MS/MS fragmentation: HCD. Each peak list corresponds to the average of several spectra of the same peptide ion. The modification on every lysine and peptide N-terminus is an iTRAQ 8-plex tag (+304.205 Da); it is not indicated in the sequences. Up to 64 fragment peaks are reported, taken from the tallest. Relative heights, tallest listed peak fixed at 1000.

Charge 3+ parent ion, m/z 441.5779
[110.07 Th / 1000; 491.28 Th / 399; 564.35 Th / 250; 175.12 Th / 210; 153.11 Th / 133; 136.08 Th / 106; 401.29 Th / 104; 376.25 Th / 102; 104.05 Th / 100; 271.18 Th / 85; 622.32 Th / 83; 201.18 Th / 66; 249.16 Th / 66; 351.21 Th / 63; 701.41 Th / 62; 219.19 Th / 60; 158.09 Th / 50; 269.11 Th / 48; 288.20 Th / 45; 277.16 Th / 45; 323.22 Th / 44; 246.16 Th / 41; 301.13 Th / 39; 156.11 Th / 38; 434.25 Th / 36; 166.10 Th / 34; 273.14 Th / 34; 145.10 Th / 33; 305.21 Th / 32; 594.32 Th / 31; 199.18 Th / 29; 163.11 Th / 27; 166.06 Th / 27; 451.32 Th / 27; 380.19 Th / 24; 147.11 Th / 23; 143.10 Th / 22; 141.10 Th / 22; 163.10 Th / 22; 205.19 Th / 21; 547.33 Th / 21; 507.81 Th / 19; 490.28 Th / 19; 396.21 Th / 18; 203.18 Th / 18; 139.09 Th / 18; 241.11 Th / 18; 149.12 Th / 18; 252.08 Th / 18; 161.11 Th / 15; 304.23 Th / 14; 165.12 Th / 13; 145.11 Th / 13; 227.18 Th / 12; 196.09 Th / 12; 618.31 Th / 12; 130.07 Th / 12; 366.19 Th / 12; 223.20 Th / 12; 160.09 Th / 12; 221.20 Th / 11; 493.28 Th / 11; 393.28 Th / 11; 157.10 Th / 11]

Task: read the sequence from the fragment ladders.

The precursor ion (m/z 441.5779, charge 3+) has a neutral mass of 1321.712 Da.

Reading from the C-terminal end, the y series starts at water plus a proton (19.018):
y1 175.12: +156.10 = R
y2 288.20: +113.08 = L/I
y3 401.29: +113.09 = L/I
y4 564.35: +163.06 = Y
y5 701.41: +137.06 = H
Taking the last y ion from MH+ leaves 621.31 = tentatively M + W, after taking off the terminal +304.21, order unknown

b-ion series, N-terminus onward, starting at 1.007 (a proton):
b1 376.25: +375.24 = A with the terminal +304.21
b2 491.28: +115.03 = D
b3 622.32: +131.04 = M

This spectrum was matched to ADMHYIIR, which has a computed mass of 1321.712 Da. The mass differences alone cannot distinguish L from I.

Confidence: 99%
Fragment annotation:
104.05,immonium M
110.07,immonium H
136.08,immonium Y
158.09,y1-NH3
175.12,y1
199.18,internal-II-CO
227.18,internal-II
241.11,internal-MH-CO
249.16,internal-YI-CO
269.11,internal-MH
271.18,y2-NH3
273.14,internal-HY-CO
277.16,internal-YI
288.20,y2
301.13,internal-HY
305.21,tag ion
351.21,y5++
376.25,b1
380.19,b4++
401.29,y3
491.28,b2
547.33,y4-NH3
564.35,y4
594.32,a3
622.32,b3
701.41,y5